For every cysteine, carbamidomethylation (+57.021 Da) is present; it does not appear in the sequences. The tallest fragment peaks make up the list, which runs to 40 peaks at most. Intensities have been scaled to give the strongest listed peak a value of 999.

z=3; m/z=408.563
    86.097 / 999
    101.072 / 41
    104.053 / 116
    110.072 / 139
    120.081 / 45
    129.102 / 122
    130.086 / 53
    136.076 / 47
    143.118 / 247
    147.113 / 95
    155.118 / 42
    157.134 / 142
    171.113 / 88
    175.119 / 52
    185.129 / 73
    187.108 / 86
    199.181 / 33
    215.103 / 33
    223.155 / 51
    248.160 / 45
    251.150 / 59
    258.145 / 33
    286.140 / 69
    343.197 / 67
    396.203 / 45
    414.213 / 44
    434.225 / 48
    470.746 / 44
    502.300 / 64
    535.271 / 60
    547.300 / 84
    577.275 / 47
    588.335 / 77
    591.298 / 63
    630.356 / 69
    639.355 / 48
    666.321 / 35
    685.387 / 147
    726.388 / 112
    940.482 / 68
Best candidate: IAVDVSHNLQK
Confidence: confident
Other contenders: nothing close
Intensity explained: 67%
Backbone bonds with an ion: 6 of 10
Explained peaks: immonium L/I at 86.097 | immonium Q at 101.072 | immonium H at 110.072 | y1-18 at 129.102 | y1-17 at 130.086 | internal AV-28 at 143.118 | y1 at 147.113 | a2 at 157.134 | internal AV at 171.113 | b2 at 185.129 | internal VS at 187.108 | internal VD at 215.103 | y2-17 at 258.145 | internal AVD at 286.140 | y8^2 at 470.746 | y4 at 502.300 | y5 at 639.355 | y6 at 726.388 | y8 at 940.482

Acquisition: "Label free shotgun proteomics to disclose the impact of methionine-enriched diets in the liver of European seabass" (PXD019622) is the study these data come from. Species of origin: Dicentrarchus labrax. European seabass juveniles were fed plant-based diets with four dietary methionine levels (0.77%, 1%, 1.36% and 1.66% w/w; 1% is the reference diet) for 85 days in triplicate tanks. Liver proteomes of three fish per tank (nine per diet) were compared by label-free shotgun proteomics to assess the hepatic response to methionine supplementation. Liver protein extracted in urea/thiourea/CHAPS, 2-D cleanup, SP3 preparation, Trypsin/LysC digestion; nanoLC on 50 cm C18 EASY-Spray column coupled to Q Exactive, positive DDA top-10 HCD; TOP3 precursor-intensity label-free quantification. Experimental condition: material: liver; time: 85 days of feeding. Peptides were generated by digestion with trypsin. Spectrometer: Q Exactive.